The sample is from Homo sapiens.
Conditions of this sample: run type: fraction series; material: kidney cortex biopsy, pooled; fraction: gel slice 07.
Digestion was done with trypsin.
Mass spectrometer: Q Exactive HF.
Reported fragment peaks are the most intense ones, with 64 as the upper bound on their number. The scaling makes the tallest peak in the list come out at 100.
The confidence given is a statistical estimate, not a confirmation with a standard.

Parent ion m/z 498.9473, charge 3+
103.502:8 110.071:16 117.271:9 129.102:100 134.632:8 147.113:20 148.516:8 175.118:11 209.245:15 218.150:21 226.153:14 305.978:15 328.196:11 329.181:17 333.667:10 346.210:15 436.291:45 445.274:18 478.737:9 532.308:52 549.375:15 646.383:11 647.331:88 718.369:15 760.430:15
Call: KPPLLNNADSVQAK (confident)
PTMs: none
Chemical formula: C65H111N19O21
Protein: Poly [ADP-ribose] polymerase 1 (PARP1, P09874)
Measured neutral mass: 1493.820 Da
Stretches of unproven order: K1-P2, P3-L4
Identified fragments:
103.502 8 ?
110.071 16 ?
117.271 9 ?
129.102 100 y1-H2O
134.632 8 ?
147.113 20 y1
148.516 8 ?
175.118 11 ?
209.245 15 ?
218.150 21 y2
226.153 14 b2
305.978 15 ?
328.196 11 y3-H2O
329.181 17 y3-NH3
333.667 10 ?
346.210 15 y3
436.291 45 b4
445.274 18 y4
478.737 9 ?
532.308 52 y5
549.375 15 b5
646.383 11 b6-NH3
647.331 88 y6
718.369 15 y7
760.430 15 b7-NH3